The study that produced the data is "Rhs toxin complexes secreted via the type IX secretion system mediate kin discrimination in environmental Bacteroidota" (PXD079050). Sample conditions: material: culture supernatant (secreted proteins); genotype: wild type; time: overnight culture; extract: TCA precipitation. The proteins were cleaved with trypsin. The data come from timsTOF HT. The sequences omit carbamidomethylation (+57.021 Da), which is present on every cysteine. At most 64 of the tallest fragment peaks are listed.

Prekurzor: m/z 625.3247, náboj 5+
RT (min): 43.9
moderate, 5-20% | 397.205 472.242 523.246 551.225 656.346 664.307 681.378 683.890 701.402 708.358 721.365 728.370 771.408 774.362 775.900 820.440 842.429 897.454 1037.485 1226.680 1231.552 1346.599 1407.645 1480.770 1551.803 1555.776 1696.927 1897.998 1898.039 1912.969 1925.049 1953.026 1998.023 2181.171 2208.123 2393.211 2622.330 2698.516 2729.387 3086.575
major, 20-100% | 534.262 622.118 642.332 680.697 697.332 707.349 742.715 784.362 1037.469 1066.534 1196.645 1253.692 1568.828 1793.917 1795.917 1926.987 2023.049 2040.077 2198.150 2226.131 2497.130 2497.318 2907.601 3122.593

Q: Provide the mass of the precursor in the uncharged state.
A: By the relation M = (m/z − 1.00728) × 5, M is 3121.587 Da.

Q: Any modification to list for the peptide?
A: Negative.

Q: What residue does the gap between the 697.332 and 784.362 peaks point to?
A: Measured gap 87.030 versus residue mass 87.032: a match to serine (S).

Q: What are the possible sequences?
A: KDGSLVERPTIGLSDKDIDWLSYHYSK (almost certain, 99%)

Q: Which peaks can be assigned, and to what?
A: 397.205 (y3); 472.242 (internal DKDI); 534.262 (y4); 551.225 (internal SYHY); 680.697 (b19 3+); 683.890 (b13 2+); 697.332 (y5); 742.715 (b20 3+); 775.900 (b15-H2O 2+); 784.362 (y6); 897.454 (y7); 1066.534 (b10-NH3); 1196.645 (b11); 1253.692 (b12); 1551.803 (b15-NH3); 1568.828 (b15); 1696.927 (b16); 1793.917 (b17-H2O); 1925.049 (b18); 2023.049 (b19-NH3); 2040.077 (b19); 2198.150 (a20); 2208.123 (b20-H2O); 2226.131 (b20); 2622.330 (y22); 3122.593 (precursor)

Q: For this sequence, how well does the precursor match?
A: Error in ppm: +4.8 (calculated m/z 625.3217).